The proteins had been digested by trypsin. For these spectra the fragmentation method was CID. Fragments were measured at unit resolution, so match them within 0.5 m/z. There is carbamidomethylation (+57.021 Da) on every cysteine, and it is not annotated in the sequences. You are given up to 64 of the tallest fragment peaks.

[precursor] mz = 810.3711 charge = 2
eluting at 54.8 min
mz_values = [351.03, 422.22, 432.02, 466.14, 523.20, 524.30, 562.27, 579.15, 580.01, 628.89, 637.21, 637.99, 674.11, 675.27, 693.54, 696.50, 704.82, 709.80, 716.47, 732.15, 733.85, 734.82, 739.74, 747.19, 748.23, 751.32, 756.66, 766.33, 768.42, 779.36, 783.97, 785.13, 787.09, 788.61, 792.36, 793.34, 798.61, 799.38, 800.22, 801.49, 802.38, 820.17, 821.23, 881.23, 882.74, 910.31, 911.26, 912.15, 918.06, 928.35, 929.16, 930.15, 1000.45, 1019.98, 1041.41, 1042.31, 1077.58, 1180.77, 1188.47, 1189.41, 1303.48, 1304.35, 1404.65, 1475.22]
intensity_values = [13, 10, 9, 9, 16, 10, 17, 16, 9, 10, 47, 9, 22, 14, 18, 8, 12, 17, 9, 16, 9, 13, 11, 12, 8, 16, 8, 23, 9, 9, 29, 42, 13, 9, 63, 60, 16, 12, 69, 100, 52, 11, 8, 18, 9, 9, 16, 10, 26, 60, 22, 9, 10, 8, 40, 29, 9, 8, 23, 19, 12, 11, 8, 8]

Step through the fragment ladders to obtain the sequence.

In neutral form, the 2+ precursor at m/z 810.3711 has a mass of 1618.728 Da.

The y ions, taken from the C-terminus, build up from water plus a proton (19.018):
y? 351.03: +332.01 = residues not identified by this step
y? 466.14: +115.11 = D
y? 523.20: +57.06 = G
y? 637.21: +114.01 = N
y? 800.22: +163.01 = Y
y? 928.35: +128.13 = K/Q
y? 1041.41: +113.06 = L/I
y? 1188.47: +147.06 = F
y? 1303.48: +115.01 = D
y? 1404.65: +101.17 = T
From the final y ion to the whole peptide (MH+): 215.08 = a gap (could be K/Q + S, or N + T, in either order)

b ladder, starting at 1.007 for a proton, read from the N-terminus:
b? 432.02: +431.01 = residues not identified by this step
b? 579.15: +147.13 = F
b? 820.17: +241.02 = a gap (could be K/Q + L/I, in either order)

The steps fix {215.08}TDFL(K/Q)YNGD{332.01}, where a mass stands for residues that they leave open. Mass does not tell L from I, so L stands for either.

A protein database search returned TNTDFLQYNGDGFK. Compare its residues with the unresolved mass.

Gap 215.08 -> TN (215.091)
Gap 332.01 -> GFK (332.185)
Its calculated mass is 1618.726 Da, and the precursor gives 1618.728.

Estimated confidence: 99%
Identified fragments: parent-H2O 2+ (801.49), y7 (800.22), a7 (792.36), y8 (928.35), y6 (637.21), y9 (1041.41), y9 isotope (1042.31), y10 (1188.47), y8 isotope (929.16), y10 isotope (1189.41), y5 (523.20), b5 (579.15), y3 (351.03), y11 (1303.48), b7 (820.17), y11 isotope (1304.35), y8-H2O (910.31), b4 (432.02), y4 (466.14), y12 (1404.65)